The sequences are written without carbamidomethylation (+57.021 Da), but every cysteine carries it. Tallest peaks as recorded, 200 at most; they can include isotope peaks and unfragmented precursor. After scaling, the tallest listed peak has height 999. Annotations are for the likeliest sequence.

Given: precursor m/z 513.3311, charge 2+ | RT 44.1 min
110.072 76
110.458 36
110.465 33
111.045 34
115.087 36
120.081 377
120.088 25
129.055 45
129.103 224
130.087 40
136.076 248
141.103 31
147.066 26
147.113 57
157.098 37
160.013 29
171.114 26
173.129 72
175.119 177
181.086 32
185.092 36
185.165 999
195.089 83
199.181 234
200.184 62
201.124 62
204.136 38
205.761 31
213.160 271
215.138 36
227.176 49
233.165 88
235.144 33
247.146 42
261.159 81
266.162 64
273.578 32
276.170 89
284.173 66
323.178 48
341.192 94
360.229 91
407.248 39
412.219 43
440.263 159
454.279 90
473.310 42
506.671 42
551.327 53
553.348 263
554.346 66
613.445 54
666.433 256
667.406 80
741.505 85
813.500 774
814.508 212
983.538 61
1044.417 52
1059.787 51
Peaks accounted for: [(110.072, "immonium H"), (120.081, "immonium F"), (129.103, "y1-H2O"), (130.087, "y1-NH3"), (147.113, "y1"), (157.098, "int(VG)"), (185.165, "a2"), (195.089, "int(GH)"), (199.181, "int(LL-CO)"), (200.184, "int(LL-CO) M+1"), (213.160, "b2"), (227.176, "int(LL)"), (233.165, "int(FL-CO)"), (247.146, "int(VF)"), (261.159, "int(FL)"), (266.162, "y2-H2O"), (284.173, "y2"), (341.192, "y3"), (360.229, "b3"), (407.248, "y7²⁺"), (440.263, "y4"), (473.310, "b4"), (553.348, "y5"), (666.433, "y6"), (813.500, "y7"), (814.508, "y7 M+1")]
Best match: IVFLLVGHK
Assignment confidence: 90%
Other contenders: VIFLLVGHK - 5%
Different peptides fit this precursor.
Mods: none
Chemical formula: C51H84N12O10
Calculated mass: 1024.6433 Da
Error: +4.2 ppm
Bond coverage: 7 of 8
Protein match: Ras-related protein Rab-39A (RAB39A, Q14964)
Precursor neutral mass: 1024.648 Da

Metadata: Sampled organism(s): Homo sapiens. Digestion enzyme: trypsin. Fragment ions were generated by HCD.